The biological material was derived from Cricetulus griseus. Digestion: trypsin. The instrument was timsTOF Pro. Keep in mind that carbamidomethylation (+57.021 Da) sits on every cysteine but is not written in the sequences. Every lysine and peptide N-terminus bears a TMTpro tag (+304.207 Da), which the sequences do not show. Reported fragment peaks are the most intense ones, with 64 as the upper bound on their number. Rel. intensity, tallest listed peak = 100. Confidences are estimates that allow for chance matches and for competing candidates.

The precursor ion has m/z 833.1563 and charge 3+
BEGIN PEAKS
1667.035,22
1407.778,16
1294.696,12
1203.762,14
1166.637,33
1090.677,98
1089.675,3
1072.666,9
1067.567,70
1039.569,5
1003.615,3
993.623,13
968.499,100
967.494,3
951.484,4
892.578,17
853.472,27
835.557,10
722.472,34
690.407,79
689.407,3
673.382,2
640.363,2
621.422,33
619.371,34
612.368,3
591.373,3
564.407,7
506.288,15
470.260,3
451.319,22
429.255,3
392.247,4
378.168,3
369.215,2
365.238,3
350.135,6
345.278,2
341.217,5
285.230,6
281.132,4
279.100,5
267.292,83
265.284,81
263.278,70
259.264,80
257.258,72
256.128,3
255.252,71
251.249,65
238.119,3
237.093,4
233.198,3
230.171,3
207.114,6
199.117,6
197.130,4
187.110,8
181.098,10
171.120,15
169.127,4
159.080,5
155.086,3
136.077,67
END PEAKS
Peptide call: SNLAYDVVQLPTGLTGIK
Conf.: about even, 60%
Other candidates: SNIAYDVVQLPTGLTGIK (less likely, 35%)
Interpreted peaks for the leading candidate:
BEGIN PEAKS
1667.035,22 [unassigned]
1407.778,16 [b(10)]
1294.696,12 [b(9)]
1203.762,14 [y(9)]
1166.637,33 [b(8)]
1090.677,98 [y(8)]
1089.675,3 [unassigned]
1072.666,9 [y(8)-H2O]
1067.567,70 [b(7)]
1039.569,5 [a(7)]
1003.615,3 [unassigned]
993.623,13 [y(7)]
968.499,100 [b(6)]
967.494,3 [unassigned]
951.484,4 [unassigned]
892.578,17 [y(6)]
853.472,27 [b(5)]
835.557,10 [y(5)]
722.472,34 [y(4)]
690.407,79 [b(4)]
689.407,3 [unassigned]
673.382,2 [b(4)-NH3]
640.363,2 [unassigned]
621.422,33 [y(3)]
619.371,34 [b(3)]
612.368,3 [unassigned]
591.373,3 [a(3)]
564.407,7 [y(2)]
506.288,15 [b(2)]
470.260,3 [int PTGLT]
451.319,22 [y(1)]
429.255,3 [unassigned]
392.247,4 [b(1)]
378.168,3 [int YDV]
369.215,2 [int LPTG]
365.238,3 [unassigned]
350.135,6 [int AYD]
345.278,2 [unassigned]
341.217,5 [int VQL]
285.230,6 [unassigned]
281.132,4 [unassigned]
279.100,5 [unassigned]
267.292,83 [unassigned]
265.284,81 [unassigned]
263.278,70 [unassigned]
259.264,80 [unassigned]
257.258,72 [unassigned]
256.128,3 [int PTG]
255.252,71 [unassigned]
251.249,65 [unassigned]
238.119,3 [int PTG-H2O]
237.093,4 [unassigned]
233.198,3 [unassigned]
230.171,3 [unassigned]
207.114,6 [unassigned]
199.117,6 [unassigned]
197.130,4 [unassigned]
187.110,8 [unassigned]
181.098,10 [unassigned]
171.120,15 [unassigned]
169.127,4 [unassigned]
159.080,5 [unassigned]
155.086,3 [unassigned]
136.077,67 [Imm-Y]
END PEAKS